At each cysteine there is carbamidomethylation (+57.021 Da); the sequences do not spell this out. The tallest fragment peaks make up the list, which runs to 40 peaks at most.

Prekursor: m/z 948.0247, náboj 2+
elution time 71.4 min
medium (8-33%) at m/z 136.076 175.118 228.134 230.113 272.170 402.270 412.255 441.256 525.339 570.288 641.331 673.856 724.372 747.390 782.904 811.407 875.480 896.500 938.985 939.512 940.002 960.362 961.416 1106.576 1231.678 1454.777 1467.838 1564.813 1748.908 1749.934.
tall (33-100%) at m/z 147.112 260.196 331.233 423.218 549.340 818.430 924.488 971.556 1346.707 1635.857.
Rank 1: INGRPGESLPPLDFAALK
Conf.: 0.99
Not ruled out: nothing close
Modified residues: none
Mass error: +1.9 ppm
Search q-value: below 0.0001
Protein: Pyruvate carboxylase (100115516, A0A7M7TEM9)
Position in protein: 992-1009
Taxon: Nasonia vitripennis
Observed mass: 1894.035 Da
Residues whose order the peaks leave open: I1-N2, G3-R4, P5-E7, P10-L12
Ions assigned: 924.488 [b9], 1346.707 [b13], 549.340 [y5], 260.196 [y2], 971.556 [y9], 331.233 [y3], 818.430 [b16^2], 1635.857 [b16], 147.112 [y1], 782.904 [b15^2], 441.256 [b4], 673.856 [b13^2], 939.512 [parent-NH3^2], 747.390 [b14^2], 1564.813 [b15], 724.372 [b7], 228.134 [b2], 402.270 [y4], 1231.678 [b12], 1454.777 [y14], 811.407 [b8], 641.331 [internal PPLDFA], 570.288 [internal PPLDF]

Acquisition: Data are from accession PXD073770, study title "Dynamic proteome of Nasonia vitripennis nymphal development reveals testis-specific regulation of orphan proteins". Biological source: Nasonia vitripennis. The enzyme used for digestion was trypsin. Instrument | Q Exactive HF.